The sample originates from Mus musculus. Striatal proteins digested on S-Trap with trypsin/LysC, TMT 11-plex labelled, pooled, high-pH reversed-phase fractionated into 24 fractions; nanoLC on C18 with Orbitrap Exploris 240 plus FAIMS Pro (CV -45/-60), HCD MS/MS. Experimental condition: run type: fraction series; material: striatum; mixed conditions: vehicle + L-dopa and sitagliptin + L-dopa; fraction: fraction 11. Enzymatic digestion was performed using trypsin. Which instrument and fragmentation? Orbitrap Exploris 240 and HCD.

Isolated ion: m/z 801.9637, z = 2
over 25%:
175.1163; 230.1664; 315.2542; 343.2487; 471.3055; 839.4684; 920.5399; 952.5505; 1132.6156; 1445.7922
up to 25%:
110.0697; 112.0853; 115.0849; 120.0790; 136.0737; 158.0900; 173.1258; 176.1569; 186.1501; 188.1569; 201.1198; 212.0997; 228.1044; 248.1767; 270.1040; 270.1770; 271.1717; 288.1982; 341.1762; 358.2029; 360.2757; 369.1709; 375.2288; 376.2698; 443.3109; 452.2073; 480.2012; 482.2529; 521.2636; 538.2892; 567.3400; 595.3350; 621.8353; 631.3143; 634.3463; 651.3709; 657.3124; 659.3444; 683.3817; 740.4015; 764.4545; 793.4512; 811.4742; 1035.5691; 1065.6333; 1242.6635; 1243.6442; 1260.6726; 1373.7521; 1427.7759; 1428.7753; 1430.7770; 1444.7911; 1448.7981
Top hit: [TMT6plex]-LQPDGVILYSIR
Est. probability: 99%
Other candidates: none
Chemical formula: C71[13C]4H124N17[15N]O20 | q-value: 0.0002 | Protein match: Gamma-aminobutyric acid receptor subunit delta (Gabrd, P22933) | Protein positions: 146-157 | Organism: Mus musculus | Observed mass: 1601.913 Da
Peak identities:
112.09 R-17 immonium
136.07 Y immonium
158.09 y1-17
173.13 SI-28 internal
175.12 y1
201.12 SI internal
230.17 cleaved tag
270.10 PDG internal
270.18 GVI internal
271.17 y2-17
288.20 y2
315.25 a1
343.25 b1
358.20 y3-17
369.17 PDGV internal
375.23 y3
443.31 a2
471.31 b2
482.25 PDGVI internal
521.26 y4-17
538.29 y4
595.34 PDGVIL internal
621.84 y11-18(2+)
634.35 y5-17
651.37 y5
683.38 b4
740.40 b5
764.45 y6
793.45 parent-17(2+)
811.47 a6
839.47 b6
920.54 y8
952.55 b7
1035.57 y9
1065.63 b8
1132.62 y10
1242.66 y11-18
1243.64 y11-17
1260.67 y11